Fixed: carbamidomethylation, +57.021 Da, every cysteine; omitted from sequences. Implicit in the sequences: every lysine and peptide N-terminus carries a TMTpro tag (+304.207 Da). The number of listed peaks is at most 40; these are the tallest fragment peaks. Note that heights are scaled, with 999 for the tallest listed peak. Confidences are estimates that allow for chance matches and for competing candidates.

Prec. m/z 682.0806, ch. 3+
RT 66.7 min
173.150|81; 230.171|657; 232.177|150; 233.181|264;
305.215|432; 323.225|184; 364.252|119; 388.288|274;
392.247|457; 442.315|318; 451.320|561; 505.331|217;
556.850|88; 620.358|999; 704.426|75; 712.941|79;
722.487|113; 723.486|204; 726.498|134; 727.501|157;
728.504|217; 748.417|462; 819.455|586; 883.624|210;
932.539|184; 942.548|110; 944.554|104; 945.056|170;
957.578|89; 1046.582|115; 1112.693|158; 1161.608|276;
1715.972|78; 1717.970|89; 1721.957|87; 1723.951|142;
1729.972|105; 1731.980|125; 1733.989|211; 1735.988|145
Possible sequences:
* SLDQAINDKK 0.99
Mods: only the fixed ones
Formula: C71[13C]21H157N17[15N]6O27
Mass error: +2.6 ppm
Source protein: Structural maintenance of chromosomes protein 3 (Smc3, Q9CW03)
Protein positions: 401-410
Species: Mus musculus
Observed mass: 2043.220 Da
Assigned peaks:
451.320 → y1
883.624 → y2
442.315 → y2++
1112.693 → y4
556.850 → y4++
712.941 → y7++
392.247 → b1
505.331 → b2
620.358 → b3
748.417 → b4
819.455 → b5
932.539 → b6
1046.582 → b7
1161.608 → b8
704.426 → y7-NH3++
364.252 → a1
305.215 → cleaved tag

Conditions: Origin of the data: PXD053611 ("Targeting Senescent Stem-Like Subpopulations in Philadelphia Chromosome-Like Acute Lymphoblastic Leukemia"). In terms of species, the sample is from Mus musculus. Proteins were proteolysed with trypsin. Fragmentation: HCD; instrument: Q Exactive HF.